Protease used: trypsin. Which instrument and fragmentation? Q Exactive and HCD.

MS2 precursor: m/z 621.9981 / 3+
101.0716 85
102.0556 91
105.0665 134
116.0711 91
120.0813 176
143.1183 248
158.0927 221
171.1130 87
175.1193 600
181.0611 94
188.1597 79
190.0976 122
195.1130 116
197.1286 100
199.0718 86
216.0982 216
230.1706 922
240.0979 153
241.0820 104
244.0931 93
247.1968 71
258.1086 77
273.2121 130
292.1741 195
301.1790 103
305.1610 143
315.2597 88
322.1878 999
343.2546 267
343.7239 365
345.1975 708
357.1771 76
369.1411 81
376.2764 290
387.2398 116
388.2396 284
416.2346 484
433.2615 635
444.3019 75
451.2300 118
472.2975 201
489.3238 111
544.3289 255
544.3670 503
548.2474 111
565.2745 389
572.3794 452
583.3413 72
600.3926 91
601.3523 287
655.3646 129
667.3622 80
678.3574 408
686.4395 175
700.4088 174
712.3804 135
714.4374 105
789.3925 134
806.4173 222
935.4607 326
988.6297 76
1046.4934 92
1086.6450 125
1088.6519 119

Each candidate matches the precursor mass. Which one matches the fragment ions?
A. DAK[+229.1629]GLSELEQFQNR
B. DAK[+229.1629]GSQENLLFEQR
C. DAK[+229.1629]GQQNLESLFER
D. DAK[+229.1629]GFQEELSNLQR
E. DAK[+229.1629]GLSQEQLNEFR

Candidate E. Per candidate, the matched b and y ions number 5 for A, 4 for B, 5 for C, 4 for D and 11 for E.

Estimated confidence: near certain, 99%
Fragment annotation: y1 at 175.1193, y2 at 322.1878, y3 at 451.2300, y4 at 565.2745, y5 at 678.3574, y6 at 806.4173, y7 at 935.4607, b3 at 544.3289, b4 at 601.3523, b4(2+) at 301.1790, b5 at 714.4374, y1-NH3 at 158.0927, y2-NH3 at 305.1610, y4-NH3 at 548.2474, y6-NH3 at 789.3925, y8-NH3 at 1046.4934, b4-H2O at 583.3413, b4-H2O(2+) at 292.1741, a5 at 686.4395, internal LNE at 357.1771, imm Q at 101.0716, imm E at 102.0556, imm F at 120.0813, tag ion at 230.1706